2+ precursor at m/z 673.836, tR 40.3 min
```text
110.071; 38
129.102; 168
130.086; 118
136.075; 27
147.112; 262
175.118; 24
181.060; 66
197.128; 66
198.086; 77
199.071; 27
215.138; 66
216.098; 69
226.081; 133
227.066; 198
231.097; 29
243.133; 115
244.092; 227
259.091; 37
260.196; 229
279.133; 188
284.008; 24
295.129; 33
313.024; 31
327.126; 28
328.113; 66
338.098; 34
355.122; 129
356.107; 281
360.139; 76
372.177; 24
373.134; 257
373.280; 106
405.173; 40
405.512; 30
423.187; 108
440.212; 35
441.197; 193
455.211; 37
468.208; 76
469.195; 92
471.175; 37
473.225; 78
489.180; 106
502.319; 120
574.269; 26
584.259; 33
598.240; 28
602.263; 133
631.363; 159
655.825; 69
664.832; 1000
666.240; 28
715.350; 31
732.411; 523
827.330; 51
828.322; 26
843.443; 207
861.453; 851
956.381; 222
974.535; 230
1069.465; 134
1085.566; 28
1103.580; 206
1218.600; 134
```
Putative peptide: QDEIETEEIIK
Estimated probability: 99%
Molecular formula: C57H95N13O24
Calculated monoisotopic mass: 1345.6613 Da
Cleavages seen: 10 of 10
Source protein: 5-formyltetrahydrofolate cyclo-ligase (MTHFS, P49914)
Position in protein: 59-69
Order not fixed by the main ion series: none
Peak assignments: precursor-H2O^2 = 664.832 | y7 = 861.453 | y6 = 732.411 | b3-NH3 = 356.107 | y1 = 147.112 | b3 = 373.134 | y8 = 974.535 | y2 = 260.196 | b2 = 244.092 | b8-H2O = 956.381 | y7-H2O = 843.443 | y9 = 1103.580 | b2-NH3 = 227.066 | y1-H2O = 129.102 | y5 = 631.363 | b9-H2O = 1069.465 | y10 = 1218.600 | b2-H2O = 226.081 | b3-H2O = 355.122 | y4 = 502.319 | y1-NH3 = 130.086 | int EI = 243.133 | y3 = 373.280 | int ETEE = 489.180 | b4-NH3 = 469.195 | int EIET = 473.225 | b4-H2O = 468.208 | int ETE = 360.139 | a2 = 216.098 | int EI-CO = 215.138 | b7-H2O = 827.330 | int EE = 259.091 | int ET = 231.097 | y9-H2O = 1085.566 | b7-NH3 = 828.322 | int EIE = 372.177

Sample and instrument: The analysed material came from Homo sapiens. Fragmentation used: HCD.